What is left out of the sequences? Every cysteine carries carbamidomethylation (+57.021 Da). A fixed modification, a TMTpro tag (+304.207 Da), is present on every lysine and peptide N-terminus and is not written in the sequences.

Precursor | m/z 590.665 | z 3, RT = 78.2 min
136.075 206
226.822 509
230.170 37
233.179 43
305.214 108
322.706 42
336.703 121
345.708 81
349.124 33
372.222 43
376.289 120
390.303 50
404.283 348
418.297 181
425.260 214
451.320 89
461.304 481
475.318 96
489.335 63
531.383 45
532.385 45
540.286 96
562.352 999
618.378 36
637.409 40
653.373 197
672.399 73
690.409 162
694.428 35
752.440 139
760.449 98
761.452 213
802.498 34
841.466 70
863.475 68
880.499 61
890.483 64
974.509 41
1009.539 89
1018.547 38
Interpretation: LGNTAEQVIDHLR (99%)
Modifications: only the fixed ones
Calculated monoisotopic mass: 1768.9756 Da
Matched intensity: 34%
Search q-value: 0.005
Specificity: one end was not made by the enzyme
Ion assignments: y3 (425.26), b5 (761.45), y5 (653.37), b1 (418.30), b4 (690.41), y6 (752.44), whole tag (305.21), b2 (475.32), y4 (540.29), y8 (1009.54), b4-18 (672.40), y7-17 (863.48), b6 (890.48), y7 (880.50), a1 (390.30), b7 (1018.55)

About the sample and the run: Digestion enzyme: trypsin. Spectrometer: Orbitrap Fusion Lumos.